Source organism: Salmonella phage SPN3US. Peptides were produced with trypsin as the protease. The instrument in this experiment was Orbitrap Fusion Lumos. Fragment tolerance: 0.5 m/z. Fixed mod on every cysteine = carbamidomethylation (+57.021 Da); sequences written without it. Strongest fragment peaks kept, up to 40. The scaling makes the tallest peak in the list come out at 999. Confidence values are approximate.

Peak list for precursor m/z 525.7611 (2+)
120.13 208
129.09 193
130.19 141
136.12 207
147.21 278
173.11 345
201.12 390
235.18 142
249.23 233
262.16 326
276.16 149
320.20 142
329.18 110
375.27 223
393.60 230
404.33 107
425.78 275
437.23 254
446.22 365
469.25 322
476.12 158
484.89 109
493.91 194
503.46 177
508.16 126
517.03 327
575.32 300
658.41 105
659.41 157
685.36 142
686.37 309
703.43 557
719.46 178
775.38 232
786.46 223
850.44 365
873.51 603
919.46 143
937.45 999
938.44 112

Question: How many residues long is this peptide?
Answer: 9 residues long.

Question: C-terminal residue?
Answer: K, lysine.

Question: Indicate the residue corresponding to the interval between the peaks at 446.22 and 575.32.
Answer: Gap of 129.10 observed, consistent with residue mass 129.04 for glutamate (E).

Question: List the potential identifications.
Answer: ISM[+15.9949]QEALDK, very high

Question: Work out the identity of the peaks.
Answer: y1-H2O = 129.09 | y1 = 147.21 | a2 = 173.11 | b2 = 201.12 | y2 = 262.16 | a3 = 320.20 | y3 = 375.27 | y7 2+ = 425.78 | y4 = 446.22 | y8 2+ = 469.25 | b4 = 476.12 | parent-H2O 2+ = 517.03 | y5 = 575.32 | y6-H2O = 685.36 | y6-NH3 = 686.37 | y6 = 703.43 | y7 = 850.44 | y8-H2O = 919.46 | y8 = 937.45 | y8 isotope = 938.44

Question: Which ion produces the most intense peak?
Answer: The ion y8 gives the peak at m/z 937.45; it corresponds to the last 8 residues (SMQEALDK), charge 1+.